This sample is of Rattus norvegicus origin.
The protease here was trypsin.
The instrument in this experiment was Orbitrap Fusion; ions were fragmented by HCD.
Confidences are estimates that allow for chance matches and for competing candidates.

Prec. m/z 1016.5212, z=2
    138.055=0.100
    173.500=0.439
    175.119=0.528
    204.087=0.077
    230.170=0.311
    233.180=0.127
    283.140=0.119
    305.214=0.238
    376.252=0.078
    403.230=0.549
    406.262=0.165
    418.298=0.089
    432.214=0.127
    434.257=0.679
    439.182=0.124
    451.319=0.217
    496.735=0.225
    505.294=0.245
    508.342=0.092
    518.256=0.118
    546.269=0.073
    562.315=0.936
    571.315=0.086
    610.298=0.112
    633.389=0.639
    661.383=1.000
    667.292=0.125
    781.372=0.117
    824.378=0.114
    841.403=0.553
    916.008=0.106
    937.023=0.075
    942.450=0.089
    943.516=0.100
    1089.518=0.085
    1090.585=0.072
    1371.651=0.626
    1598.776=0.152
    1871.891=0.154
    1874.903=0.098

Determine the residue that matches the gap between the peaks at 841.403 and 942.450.
The observed gap, 101.047, agrees with the residue mass of threonine (T), 101.048.

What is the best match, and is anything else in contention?
[TMTpro]-EAGVPGQFTPPEDLDR
Probability: 0.99

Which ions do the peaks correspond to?
175.119	y1
403.230	y3
518.256	y4
841.403	y7
942.450	y8
1089.518	y9
1371.651	y12
1598.776	y15
434.257	b1
505.294	b2
562.315	b3
661.383	b4
943.516	b7
1090.585	b8
824.378	y7-NH3
406.262	a1
633.389	a4
283.140	internal-PGQ
439.182	internal-PPED
667.292	internal-PPEDLD
305.214	intact tag

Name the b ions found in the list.
b1, b2, b3, b4, b7 and b8.

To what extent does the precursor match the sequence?
A theoretical m/z of 1016.5190 puts the error at +2.2 ppm.